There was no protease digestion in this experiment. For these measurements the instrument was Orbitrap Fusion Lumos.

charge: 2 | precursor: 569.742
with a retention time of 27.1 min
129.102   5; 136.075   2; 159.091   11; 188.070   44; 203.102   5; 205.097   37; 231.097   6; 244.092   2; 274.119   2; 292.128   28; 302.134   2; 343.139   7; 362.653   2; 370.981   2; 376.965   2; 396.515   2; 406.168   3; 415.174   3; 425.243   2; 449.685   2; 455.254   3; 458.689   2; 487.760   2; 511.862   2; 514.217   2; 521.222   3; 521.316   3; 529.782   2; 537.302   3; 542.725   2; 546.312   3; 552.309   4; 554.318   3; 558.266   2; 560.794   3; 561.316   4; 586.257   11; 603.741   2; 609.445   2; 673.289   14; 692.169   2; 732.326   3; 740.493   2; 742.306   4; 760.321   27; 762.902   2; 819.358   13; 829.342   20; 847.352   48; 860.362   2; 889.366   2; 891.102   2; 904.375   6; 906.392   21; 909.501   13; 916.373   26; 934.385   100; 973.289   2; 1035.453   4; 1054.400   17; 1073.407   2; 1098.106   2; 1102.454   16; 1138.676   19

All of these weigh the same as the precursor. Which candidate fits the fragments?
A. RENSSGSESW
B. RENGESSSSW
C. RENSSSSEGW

Selected: B, RENGESSSSW.

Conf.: 99%
Fragment ions: 159.09 (immonium W) | 205.10 (y1+) | 244.09 (int. EN) | 274.12 (y2-H2O+) | 292.13 (y2+) | 415.17 (b8-H2O++) | 458.69 (b9-H2O++) | 558.27 (a5+) | 586.26 (b5+) | 673.29 (b6+) | 732.33 (a7+) | 742.31 (b7-H2O+) | 760.32 (b7+) | 819.36 (a8+) | 829.34 (b8-H2O+) | 847.35 (b8+) | 906.39 (a9+) | 916.37 (b9-H2O+) | 934.39 (b9+)